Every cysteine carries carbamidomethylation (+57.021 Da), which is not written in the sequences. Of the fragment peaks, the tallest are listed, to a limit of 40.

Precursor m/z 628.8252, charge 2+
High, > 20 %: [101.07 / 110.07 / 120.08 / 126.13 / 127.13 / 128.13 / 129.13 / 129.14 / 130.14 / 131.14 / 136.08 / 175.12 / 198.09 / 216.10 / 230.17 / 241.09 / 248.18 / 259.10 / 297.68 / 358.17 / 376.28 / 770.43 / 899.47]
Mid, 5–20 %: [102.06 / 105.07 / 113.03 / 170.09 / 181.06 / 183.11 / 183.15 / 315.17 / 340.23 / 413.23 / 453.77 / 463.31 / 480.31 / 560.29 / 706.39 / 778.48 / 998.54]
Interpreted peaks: {"y1": 175.12, "y3": 413.23, "y4": 560.29, "y6": 770.43, "y7": 899.47, "y8": 998.54, "b2": 259.10, "b3": 358.17, "b2-H2O": 241.09, "imm(Q)": 101.07, "imm(E)": 102.06, "imm(H)": 110.07, "imm(F)": 120.08}
Best candidate: (+43.01)-SQVEPLFTHR [very high]
PTMs: carbamylation on the N-terminus
Theoretical neutral mass: 1255.6309 Da
Protein: Integrator complex assembly factor WDR73 (WDR73, Q6P4I2)
Protein's organism: Homo sapiens
Precursor neutral mass: 1255.636 Da

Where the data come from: The sample was obtained from Homo sapiens. Sample details: strain: U1810; material: lung cancer cell line cells; time: 32 h after transfection; method: TMT-10plex, HiRIEF, Q Exactive. The protease used was trypsin. Fragmentation was done with HCD.